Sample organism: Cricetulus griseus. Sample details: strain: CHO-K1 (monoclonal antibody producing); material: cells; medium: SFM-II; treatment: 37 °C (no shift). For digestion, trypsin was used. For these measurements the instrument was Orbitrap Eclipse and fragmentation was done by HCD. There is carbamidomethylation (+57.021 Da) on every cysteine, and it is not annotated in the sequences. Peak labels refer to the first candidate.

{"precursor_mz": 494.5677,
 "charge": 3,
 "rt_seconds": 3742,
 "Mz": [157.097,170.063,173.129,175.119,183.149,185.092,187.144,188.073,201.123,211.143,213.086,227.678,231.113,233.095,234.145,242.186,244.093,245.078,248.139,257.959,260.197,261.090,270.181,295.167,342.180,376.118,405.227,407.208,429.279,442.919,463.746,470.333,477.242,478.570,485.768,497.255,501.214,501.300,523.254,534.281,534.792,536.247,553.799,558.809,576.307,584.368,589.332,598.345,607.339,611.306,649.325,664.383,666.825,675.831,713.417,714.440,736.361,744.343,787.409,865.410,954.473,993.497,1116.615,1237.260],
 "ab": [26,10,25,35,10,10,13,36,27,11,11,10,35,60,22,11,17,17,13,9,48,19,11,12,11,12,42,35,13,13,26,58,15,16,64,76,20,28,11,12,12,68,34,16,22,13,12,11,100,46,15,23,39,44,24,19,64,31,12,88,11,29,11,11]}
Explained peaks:
mz,ion
175.119,y1 +R
407.208,y3 +TM
536.247,y4 +E
649.325,y5 +I
736.361,y6 +S
865.410,y7 +E
993.497,y8 +K
497.255,y8++
553.799,y9++ +I
611.306,y10++ +D
675.831,y11++ +E
261.090,b2 +ME
376.118,b3 +D
666.825,y11-H2O++
233.095,a2
Interpretation: MEDIKESIETMR
Conf.: secure
Chemical formula: C60H104N16O23S2 | Precursor error: -6.0 ppm | Explained intensity: 39% | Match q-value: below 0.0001 | Stretches of unproven order: T10-M11